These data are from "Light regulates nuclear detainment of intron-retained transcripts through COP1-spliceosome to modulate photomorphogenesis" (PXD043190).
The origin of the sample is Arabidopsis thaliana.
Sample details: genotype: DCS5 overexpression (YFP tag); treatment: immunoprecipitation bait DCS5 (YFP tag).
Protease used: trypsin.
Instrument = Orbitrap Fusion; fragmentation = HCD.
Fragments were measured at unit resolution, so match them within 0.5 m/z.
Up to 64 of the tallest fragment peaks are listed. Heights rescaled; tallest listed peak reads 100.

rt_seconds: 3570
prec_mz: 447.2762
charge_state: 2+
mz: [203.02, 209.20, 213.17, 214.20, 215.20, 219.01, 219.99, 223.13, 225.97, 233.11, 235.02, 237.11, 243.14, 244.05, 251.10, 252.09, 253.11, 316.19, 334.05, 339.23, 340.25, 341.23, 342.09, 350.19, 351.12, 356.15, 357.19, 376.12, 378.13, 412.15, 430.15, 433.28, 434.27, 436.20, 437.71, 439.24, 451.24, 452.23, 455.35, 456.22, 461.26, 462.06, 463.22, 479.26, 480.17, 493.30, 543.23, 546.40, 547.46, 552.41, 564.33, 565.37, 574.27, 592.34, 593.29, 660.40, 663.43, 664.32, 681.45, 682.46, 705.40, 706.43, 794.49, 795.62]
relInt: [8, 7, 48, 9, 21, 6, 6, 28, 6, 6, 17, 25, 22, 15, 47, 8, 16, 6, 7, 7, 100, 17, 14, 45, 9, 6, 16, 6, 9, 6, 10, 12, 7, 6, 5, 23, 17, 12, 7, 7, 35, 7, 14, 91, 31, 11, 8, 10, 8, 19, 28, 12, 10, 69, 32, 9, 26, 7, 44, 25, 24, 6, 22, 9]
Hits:
#1 VLELVHIA	99%
Modified residues: none; Theoretical neutral mass: 892.5382 Da; Precursor mass error: -0.4 ppm; Share of listed intensity explained: 27%; Bond coverage: 6 of 7; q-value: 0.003; Neutral mass: 892.538 Da; Specificity: one end was not made by the enzyme
Annotated peaks: {"203.02": "y(2)", "213.17": "b(2)", "340.25": "y(3)", "439.24": "y(4)", "455.35": "b(4)", "552.41": "y(5)", "663.43": "y(6)-H2O or a(6)", "681.45": "y(6)", "682.46": "y(6)+i", "794.49": "y(7)", "795.62": "y(7)+i"}